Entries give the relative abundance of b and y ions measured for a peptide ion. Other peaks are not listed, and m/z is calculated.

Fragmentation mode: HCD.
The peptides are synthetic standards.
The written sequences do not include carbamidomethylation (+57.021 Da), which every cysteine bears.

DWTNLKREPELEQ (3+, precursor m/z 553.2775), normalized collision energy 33
147.076 / 100% = y1
276.119 / 3% = y2
302.114 / 44% = b2
403.161 / 8% = b3
517.204 / 3% = b4
522.267 / 3% = b8^2
570.793 / 2% = b9^2
571.314 / 2% = y9^2
628.336 / 2% = y10^2
630.288 / 5% = b5
635.315 / 15% = b10^2
678.859 / 22% = y11^2
691.857 / 13% = b11^2
756.378 / 16% = b12^2
914.484 / 1% = b7
1043.527 / 3% = b8

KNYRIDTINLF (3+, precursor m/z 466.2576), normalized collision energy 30
136.074 / 4% = Imm-Y
166.086 / 100% = y1
243.145 / 2% = b2
279.170 / 10% = y2
395.714 / 6% = b6^2
446.238 / 36% = b7^2
502.780 / 31% = b8^2
559.801 / 73% = b9^2
562.310 / 3% = b4
607.345 / 3% = y5
616.343 / 9% = b10^2
790.421 / 7% = b6
891.468 / 9% = b7
1004.552 / 13% = b8
1118.595 / 20% = b9

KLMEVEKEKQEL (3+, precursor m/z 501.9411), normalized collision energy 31
132.102 / 40% = y1
242.186 / 9% = b2
261.145 / 8% = y2
387.721 / 8% = y6^2
501.777 / 47% = y8^2
502.269 / 100% = b4
517.298 / 15% = y4
558.310 / 17% = b9^2
566.298 / 22% = y9^2
601.338 / 19% = b5
622.339 / 24% = b10^2
631.818 / 71% = y10^2
646.341 / 18% = y5
686.861 / 21% = b11^2
688.361 / 65% = y11^2
730.380 / 9% = b6
774.436 / 29% = y6
903.478 / 19% = y7
987.518 / 9% = b8
1002.547 / 19% = y8
1131.589 / 10% = y9

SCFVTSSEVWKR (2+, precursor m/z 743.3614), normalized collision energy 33
175.119 / 24% = y1
248.070 / 58% = b2
395.138 / 40% = b3
489.293 / 11% = y3
494.207 / 7% = b4
496.762 / 7% = y8^2
588.362 / 11% = y4
619.830 / 9% = y10^2
717.404 / 9% = y5
804.436 / 13% = y6
891.468 / 44% = y7
992.516 / 100% = y8
1091.584 / 36% = y9
1238.653 / 42% = y10

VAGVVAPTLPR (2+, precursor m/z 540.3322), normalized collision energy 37
171.113 / 43% = b2
175.119 / 3% = y1
228.134 / 89% = b3
272.172 / 14% = y2
292.182 / 13% = y5^2
327.203 / 26% = b4
385.256 / 4% = y3
426.271 / 2% = b5
486.303 / 4% = y4
583.356 / 79% = y5
654.393 / 71% = y6
753.462 / 100% = y7
852.530 / 6% = y8
909.552 / 39% = y9
980.589 / 11% = y10

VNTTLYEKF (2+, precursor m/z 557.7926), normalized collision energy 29
166.086 / 18% = y1
214.119 / 81% = b2
294.181 / 42% = y2
315.166 / 14% = b3
423.224 / 21% = y3
586.287 / 58% = y4
699.371 / 53% = y5
800.419 / 48% = y6
901.467 / 100% = y7
1015.509 / 73% = y8